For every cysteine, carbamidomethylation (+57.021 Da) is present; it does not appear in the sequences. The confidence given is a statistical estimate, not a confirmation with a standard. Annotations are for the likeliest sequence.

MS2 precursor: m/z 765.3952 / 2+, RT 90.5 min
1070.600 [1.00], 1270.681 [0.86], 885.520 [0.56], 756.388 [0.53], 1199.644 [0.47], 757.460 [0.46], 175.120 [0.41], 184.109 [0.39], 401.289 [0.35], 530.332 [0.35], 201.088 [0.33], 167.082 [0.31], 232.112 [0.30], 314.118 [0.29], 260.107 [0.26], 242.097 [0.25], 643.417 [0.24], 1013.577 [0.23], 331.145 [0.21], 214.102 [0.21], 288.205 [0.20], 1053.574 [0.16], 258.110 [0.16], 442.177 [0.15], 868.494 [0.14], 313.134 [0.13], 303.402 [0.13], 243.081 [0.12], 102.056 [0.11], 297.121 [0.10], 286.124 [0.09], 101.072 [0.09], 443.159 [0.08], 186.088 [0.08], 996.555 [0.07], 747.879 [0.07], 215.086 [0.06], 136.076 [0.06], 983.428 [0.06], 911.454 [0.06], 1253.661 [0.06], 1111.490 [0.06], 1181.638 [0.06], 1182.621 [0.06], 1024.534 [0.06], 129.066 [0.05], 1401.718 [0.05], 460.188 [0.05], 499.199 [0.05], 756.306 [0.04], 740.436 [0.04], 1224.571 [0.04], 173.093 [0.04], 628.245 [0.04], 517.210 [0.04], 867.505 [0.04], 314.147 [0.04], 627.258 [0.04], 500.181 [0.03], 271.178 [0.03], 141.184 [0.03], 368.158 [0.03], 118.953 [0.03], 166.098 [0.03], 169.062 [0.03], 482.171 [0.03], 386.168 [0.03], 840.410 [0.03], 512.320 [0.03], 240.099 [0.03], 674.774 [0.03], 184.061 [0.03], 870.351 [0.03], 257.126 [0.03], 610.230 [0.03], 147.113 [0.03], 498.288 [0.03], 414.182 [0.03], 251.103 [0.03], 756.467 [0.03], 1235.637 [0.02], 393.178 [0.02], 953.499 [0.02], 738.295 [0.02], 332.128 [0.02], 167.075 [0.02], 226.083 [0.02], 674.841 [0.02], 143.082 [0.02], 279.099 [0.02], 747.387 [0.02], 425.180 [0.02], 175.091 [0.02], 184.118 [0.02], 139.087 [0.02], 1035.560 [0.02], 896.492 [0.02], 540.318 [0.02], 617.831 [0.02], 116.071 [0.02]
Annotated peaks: 175.120 y(1)+, 288.205 y(2)+, 401.289 y(3)+, 530.332 y(4)+, 643.417 y(5)+, 757.460 y(6)+, 885.520 y(7)+, 1013.577 y(8)+, 1070.600 y(9)+, 1199.644 y(10)+, 1270.681 y(11)+, 1401.718 y(12)+, 260.107 b(2)+, 331.145 b(3)+, 460.188 b(4)+, 517.210 b(5)+, 271.178 y(2)-NH3+, 512.320 y(4)-H2O+, 740.436 y(6)-NH3+, 867.505 y(7)-H2O+, 868.494 y(7)-NH3+, 996.555 y(8)-NH3+, 498.288 y(8)-H2O++, 1053.574 y(9)-NH3+, 1181.638 y(10)-H2O+, 1182.621 y(10)-NH3+, 1253.661 y(11)-NH3+, 242.097 b(2)-H2O+, 243.081 b(2)-NH3+, 313.134 b(3)-H2O+, 314.118 b(3)-NH3+, 442.177 b(4)-H2O+, 443.159 b(4)-NH3+, 499.199 b(5)-H2O+, 500.181 b(5)-NH3+, 627.258 b(6)-H2O+, 628.245 b(6)-NH3+, 756.306 b(7)-NH3+, 870.351 b(8)-NH3+, 983.428 b(9)-NH3+, 1111.490 b(10)-H2O+, 1224.571 b(11)-H2O+, 101.072 a(1)+, 232.112 a(2)+, 756.388 p-H2O++, 173.093 int AE-CO, 186.088 int GQ, 201.088 int AE, 240.099 int AEG-H2O, 257.126 int QQ, 258.110 int AEG, 314.147 int GQQ, 332.128 int MAE, 386.168 int AEGQ, 102.056 Imm-E
Rank 1: QMAEGQQNLELIR
How sure: very strong, 99%
Also possible: -
Mods: none
Precursor error: +5.9 ppm
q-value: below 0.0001
Taxon: Drosophila melanogaster
Observed mass: 1528.776 Da

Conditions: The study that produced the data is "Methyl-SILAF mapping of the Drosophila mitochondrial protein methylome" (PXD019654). Sample species: Drosophila melanogaster. Proteins were subjected to digestion with trypsin. The data were collected using HCD fragmentation.